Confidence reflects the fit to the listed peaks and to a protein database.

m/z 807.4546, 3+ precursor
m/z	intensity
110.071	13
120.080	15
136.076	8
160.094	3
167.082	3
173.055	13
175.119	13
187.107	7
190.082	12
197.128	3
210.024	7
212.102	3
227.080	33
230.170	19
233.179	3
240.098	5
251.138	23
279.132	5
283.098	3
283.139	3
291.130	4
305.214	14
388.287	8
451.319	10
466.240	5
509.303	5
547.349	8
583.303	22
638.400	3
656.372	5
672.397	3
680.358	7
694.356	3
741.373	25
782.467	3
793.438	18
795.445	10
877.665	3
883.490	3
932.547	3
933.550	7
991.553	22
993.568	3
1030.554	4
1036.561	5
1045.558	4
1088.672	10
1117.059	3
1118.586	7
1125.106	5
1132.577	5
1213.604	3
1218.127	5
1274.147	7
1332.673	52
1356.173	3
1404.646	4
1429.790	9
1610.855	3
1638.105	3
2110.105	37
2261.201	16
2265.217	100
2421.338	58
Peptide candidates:
1) (tmtpro)-GFFK(tmtpro)PEDLAIVEQYR, 50%
2) (tmtpro)-GFFK(tmtpro)PEDLALVEQYR, 50%
Leucine and isoleucine cannot be told apart here.
Measured neutral mass: 2419.342 Da
Annotation (first sequence): immonium F = 120.080 | immonium Y = 136.076 | y(1) = 175.119 | tag ion = 305.214 | y(3) = 466.240 | b(2) = 509.303 | b(3) = 656.372 | y(5) = 694.356 | y(8) = 991.553 | b(4) = 1088.672 | y(11) = 1332.673 | b(7) = 1429.790

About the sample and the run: The protein sample was treated with trypsin for digestion. What were the spectra measured on? Orbitrap Exploris 480. Processing: isotope clusters collapsed and converted to charge 1; other peaks left as measured.